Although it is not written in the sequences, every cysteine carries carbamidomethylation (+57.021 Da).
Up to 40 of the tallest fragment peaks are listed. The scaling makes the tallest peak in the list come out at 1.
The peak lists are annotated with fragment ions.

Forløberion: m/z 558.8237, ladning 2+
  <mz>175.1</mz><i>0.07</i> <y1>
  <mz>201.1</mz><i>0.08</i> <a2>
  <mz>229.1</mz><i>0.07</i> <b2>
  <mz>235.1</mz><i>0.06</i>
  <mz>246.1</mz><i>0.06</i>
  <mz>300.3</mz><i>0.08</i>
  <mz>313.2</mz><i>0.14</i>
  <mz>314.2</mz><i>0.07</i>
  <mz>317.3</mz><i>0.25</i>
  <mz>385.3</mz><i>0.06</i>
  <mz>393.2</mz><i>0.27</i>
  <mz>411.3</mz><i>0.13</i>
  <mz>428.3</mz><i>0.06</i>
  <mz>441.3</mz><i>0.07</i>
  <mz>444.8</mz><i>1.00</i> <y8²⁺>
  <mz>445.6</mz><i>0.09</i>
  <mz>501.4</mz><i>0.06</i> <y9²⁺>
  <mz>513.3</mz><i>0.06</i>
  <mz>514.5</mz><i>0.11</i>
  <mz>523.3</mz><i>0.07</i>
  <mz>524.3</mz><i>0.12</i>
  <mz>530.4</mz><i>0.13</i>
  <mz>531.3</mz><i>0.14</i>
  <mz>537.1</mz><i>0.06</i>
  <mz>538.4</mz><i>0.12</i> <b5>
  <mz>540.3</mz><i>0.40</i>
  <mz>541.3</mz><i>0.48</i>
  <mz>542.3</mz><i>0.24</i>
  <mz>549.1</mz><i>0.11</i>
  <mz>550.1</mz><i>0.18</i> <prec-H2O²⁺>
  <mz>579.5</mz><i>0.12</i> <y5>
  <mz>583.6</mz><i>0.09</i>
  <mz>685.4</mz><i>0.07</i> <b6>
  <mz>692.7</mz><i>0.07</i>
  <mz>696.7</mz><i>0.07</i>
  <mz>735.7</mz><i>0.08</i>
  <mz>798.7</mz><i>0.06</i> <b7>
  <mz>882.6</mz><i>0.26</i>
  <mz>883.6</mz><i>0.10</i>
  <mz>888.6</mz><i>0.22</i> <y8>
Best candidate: DIPVIFISGR (0.99)
Chemical formula: C52H85N13O14
Monoisotopic mass: 1115.6339 Da
Precursor mass error: -0.9 ppm
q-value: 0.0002
Protein's organism: Myxococcus xanthus
Order taken from the database: P3-I5, S8-G9

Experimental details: The sample was obtained from Myxococcus xanthus DK 1622. Digestion of the proteins employed trypsin. Precursors were fragmented using CID; instrument: LTQ Orbitrap Velos. MS2 resolution: low (0.5 m/z tolerance).